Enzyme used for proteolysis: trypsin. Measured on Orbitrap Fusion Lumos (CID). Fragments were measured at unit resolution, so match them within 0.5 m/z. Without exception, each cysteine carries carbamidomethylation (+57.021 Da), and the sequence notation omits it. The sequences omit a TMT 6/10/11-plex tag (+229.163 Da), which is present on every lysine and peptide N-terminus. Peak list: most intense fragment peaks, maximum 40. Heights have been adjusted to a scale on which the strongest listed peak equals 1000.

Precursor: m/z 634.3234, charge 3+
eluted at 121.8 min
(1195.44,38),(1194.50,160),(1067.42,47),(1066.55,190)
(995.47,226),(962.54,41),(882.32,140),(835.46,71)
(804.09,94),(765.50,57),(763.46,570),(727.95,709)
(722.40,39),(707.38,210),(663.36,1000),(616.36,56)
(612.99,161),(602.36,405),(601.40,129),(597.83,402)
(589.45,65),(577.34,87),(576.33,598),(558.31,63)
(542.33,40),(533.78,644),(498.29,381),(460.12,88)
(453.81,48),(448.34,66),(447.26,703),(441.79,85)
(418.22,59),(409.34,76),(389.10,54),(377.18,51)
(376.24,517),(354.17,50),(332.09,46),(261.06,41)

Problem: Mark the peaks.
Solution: y1 +K at 376.24, y2 +A at 447.26, y3 +E at 576.33, y4 +M at 707.38, y4++ at 354.17, y5 +Q at 835.46, y5++ at 418.22, y6++ +A at 453.81, b5 at 882.32, b5++ at 441.79, b6 +L at 995.47, b6++ at 498.29, b7 +A at 1066.55, b7++ at 533.78, b8 +Q at 1194.50, b8++ at 597.83, b9++ +M at 663.36, b10++ +E at 727.95, b11++ +A at 763.46, y3-H2O at 558.31, y1 13C at 377.18, y2 13C at 448.34, y3 13C at 577.34, b7 13C at 1067.42, b8 13C at 1195.44

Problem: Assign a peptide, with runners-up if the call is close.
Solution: EM(ox)DNFLAQMEAK
Posterior probability: 99%

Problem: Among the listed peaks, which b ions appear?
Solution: b5, b6, b7, b8, b9, b10 and b11.